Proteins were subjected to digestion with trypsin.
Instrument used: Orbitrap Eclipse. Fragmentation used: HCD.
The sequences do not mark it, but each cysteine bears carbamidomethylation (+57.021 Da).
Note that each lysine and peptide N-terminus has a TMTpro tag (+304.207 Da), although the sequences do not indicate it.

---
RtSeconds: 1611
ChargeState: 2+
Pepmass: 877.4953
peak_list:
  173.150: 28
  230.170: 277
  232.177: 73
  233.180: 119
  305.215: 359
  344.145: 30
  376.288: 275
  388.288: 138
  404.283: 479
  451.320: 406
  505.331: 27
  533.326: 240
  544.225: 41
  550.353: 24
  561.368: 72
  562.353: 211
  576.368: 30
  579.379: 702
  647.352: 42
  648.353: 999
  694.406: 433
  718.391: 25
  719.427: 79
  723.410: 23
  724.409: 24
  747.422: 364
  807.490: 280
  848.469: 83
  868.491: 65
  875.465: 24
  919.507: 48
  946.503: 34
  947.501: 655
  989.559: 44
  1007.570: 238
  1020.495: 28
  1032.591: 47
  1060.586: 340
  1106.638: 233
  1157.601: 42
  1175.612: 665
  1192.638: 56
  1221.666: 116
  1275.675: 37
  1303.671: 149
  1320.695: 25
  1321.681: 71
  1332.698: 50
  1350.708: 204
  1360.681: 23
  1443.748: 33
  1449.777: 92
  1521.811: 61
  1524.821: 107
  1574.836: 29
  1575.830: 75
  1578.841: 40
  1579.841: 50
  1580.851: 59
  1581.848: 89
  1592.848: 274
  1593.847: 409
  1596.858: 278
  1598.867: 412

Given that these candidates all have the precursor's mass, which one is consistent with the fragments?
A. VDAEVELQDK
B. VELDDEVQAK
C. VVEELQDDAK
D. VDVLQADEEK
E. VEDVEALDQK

The answer is E.

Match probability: 99%
Labelled peaks:
m/z 305.215: whole tag
m/z 344.145: int EDV
m/z 376.288: a(1)
m/z 404.283: b(1)
m/z 451.320: y(1)
m/z 505.331: a(2)
m/z 533.326: b(2)
m/z 561.368: y(2)-H2O
m/z 562.353: y(2)-NH3
m/z 579.379: y(2)
m/z 648.353: b(3)
m/z 694.406: y(3)
m/z 719.427: a(4)
m/z 747.422: b(4)
m/z 807.490: y(4)
m/z 868.491: parent-H2O²⁺
m/z 919.507: a(6)
m/z 947.501: b(6)
m/z 989.559: y(6)-H2O
m/z 1007.570: y(6)
m/z 1032.591: a(7)
m/z 1060.586: b(7)
m/z 1106.638: y(7)
m/z 1157.601: b(8)-H2O
m/z 1175.612: b(8)
m/z 1221.666: y(8)
m/z 1275.675: a(9)
m/z 1303.671: b(9)
m/z 1332.698: y(9)-H2O
m/z 1350.708: y(9)